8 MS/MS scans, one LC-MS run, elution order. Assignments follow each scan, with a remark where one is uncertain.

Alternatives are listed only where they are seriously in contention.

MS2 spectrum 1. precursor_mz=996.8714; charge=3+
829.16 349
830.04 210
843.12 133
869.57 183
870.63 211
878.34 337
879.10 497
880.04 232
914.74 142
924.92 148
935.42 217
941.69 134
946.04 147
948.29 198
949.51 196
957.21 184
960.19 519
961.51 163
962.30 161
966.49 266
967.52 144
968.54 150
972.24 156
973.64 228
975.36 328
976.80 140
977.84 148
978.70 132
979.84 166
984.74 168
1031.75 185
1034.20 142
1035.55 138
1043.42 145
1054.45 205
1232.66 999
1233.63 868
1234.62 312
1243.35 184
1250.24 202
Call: none found

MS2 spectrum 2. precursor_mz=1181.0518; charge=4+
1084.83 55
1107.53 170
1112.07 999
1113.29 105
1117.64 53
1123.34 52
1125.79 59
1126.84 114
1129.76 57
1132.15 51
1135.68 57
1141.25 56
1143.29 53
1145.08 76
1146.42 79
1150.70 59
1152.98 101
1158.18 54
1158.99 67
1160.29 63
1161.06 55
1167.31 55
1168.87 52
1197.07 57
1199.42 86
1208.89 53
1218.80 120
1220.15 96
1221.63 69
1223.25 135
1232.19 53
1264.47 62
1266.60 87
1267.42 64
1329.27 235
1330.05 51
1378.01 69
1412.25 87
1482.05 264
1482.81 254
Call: no peptide assigned

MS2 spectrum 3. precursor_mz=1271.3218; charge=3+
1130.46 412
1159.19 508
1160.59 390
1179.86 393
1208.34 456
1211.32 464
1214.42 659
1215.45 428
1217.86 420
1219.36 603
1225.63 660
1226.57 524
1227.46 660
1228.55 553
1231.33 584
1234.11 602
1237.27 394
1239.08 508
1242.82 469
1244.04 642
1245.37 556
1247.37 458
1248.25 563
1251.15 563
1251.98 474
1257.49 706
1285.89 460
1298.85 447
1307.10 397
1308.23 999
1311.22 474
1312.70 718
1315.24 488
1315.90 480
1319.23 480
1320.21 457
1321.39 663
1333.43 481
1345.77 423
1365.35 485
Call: no peptide assigned

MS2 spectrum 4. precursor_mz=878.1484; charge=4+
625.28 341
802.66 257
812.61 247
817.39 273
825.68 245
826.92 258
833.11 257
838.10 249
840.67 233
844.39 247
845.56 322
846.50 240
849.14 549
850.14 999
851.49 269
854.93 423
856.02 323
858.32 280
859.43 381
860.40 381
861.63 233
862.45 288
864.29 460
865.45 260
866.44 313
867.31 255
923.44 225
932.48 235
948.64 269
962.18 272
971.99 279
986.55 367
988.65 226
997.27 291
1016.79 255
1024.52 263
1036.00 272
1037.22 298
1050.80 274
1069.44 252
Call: not identified

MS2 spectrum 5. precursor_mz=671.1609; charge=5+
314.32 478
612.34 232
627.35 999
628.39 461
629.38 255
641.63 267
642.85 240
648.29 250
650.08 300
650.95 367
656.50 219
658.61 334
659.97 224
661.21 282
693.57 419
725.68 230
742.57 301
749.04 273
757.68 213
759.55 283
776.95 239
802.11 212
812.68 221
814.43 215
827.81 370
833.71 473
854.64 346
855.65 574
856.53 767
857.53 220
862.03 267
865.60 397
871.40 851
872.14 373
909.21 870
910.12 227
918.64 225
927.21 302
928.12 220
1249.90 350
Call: IFVWDWQRHEIIQTLQMTDGLIPLEIR via the M+1 peak
Reliability: high
Interpreted peaks:
ion	m/z
y5++	314.32
y5	627.35
y5 isotope	628.39
b5	661.21
y12++	693.57
b17+++	742.57
b12++	812.68
b19+++	814.43
b20+++	833.71
b21+++	871.40
b22+++	909.21
b14++	927.21
b20++	1249.90

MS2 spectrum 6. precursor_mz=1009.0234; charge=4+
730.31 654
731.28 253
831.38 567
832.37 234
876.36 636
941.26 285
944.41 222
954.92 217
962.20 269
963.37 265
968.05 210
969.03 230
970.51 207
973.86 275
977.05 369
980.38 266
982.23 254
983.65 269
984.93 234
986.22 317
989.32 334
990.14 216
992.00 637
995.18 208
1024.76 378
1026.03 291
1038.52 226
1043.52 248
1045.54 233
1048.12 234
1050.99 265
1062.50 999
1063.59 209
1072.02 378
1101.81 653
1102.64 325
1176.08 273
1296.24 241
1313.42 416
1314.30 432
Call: GLYGINEDVFLSVPC[+57.0215]ILGQNGISDVVKVTLTPEEEAR via the M+1 peak
Reliability: low
Alternative assignments: GLYGINEDVFLSVPC[+57.0215]ILGQN[+0.9840]GISDVVKVTLTPEEEAR (very low)
Interpreted peaks (top candidate):
ion	m/z
y6	730.31
y6 isotope	731.28
y7	831.38
y7 isotope	832.37
y8	944.41
y28+++	1024.76
b19++	1038.52
y19++	1043.52
y9	1045.54
y20++	1072.02
y24++	1313.42

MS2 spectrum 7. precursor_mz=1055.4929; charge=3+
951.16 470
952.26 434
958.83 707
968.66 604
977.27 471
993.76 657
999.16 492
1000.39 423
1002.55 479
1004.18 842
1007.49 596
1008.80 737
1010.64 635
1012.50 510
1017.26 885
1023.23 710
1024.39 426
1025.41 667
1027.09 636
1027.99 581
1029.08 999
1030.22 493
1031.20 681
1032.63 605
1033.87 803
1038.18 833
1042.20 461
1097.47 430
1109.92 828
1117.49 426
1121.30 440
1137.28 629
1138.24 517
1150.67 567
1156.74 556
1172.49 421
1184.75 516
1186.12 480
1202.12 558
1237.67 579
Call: unknown

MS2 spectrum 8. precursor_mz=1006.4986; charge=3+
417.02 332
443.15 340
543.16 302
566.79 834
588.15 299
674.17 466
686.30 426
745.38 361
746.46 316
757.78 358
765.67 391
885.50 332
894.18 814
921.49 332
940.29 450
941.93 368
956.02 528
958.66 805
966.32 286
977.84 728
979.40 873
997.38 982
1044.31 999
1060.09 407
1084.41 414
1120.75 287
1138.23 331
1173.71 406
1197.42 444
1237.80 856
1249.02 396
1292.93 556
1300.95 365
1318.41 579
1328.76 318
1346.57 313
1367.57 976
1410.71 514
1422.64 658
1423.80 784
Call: TGTTVYRQFWIFDVQNPDDVAKNSSK via the M+1 peak
Reliability: low
Interpreted peaks:
ion	m/z
y11++	588.15
b16++	979.40
y20++	1197.42
y22++	1328.76

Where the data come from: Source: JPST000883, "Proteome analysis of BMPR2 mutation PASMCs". The specimen is from Mus musculus. Sample details: material: pulmonary artery smooth muscle cells; treatment: hypoxia. Digested with trypsin. Analysis was carried out on Orbitrap Fusion ETD. Fragment m/z values are accurate only to about 0.5.